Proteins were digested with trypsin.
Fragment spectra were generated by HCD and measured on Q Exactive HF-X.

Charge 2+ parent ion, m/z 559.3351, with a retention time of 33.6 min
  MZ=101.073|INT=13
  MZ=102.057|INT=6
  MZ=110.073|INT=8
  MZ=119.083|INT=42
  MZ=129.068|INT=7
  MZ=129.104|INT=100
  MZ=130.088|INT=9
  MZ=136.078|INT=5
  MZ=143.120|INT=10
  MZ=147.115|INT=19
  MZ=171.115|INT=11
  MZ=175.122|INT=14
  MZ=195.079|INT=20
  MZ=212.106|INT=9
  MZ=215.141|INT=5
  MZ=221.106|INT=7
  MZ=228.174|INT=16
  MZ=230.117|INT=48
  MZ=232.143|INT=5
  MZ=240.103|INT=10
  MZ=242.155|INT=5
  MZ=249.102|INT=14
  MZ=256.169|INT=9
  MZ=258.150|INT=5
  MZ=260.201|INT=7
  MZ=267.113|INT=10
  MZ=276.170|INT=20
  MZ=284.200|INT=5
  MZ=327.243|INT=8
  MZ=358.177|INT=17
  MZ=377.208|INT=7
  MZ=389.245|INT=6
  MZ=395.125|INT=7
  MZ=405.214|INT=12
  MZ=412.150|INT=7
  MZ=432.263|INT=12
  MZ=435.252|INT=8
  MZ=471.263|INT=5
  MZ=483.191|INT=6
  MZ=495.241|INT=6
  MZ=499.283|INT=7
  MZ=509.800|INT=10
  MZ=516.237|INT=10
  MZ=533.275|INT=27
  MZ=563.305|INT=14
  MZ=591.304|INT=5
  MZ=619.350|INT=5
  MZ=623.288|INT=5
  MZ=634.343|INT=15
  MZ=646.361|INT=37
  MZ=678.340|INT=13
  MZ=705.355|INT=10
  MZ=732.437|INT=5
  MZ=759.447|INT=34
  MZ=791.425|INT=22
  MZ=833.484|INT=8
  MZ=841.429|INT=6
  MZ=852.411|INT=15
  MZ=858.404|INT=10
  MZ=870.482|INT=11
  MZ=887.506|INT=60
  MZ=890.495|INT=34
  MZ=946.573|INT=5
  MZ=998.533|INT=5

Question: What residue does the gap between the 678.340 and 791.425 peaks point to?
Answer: That is a gap of 113.085, so it matches leucine or isoleucine (L/I) (residue mass 113.084).

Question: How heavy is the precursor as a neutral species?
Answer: From (m/z − 1.00728) × 2 we get 1116.656 Da.

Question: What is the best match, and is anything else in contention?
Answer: VKVLSVDTEK (99%)

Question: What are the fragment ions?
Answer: immonium E = 102.057; y1-H2O = 129.104; y1-NH3 = 130.088; y1 = 147.115; b2 = 228.174; y2-H2O = 258.150; b3 = 327.243; y3 = 377.208; y9++ = 509.800; y5 = 591.304; y6 = 678.340; y7 = 791.425; y8 = 890.495
Probably mixed in: TQQLLQETR/2 at m/z 558.81, with y1 = 175.122; b2 = 230.117; y2 = 276.170; b3 = 358.177; y3 = 405.214; b4 = 471.263; y4 = 533.275; y5 = 646.361; y6 = 759.447; y7 = 887.506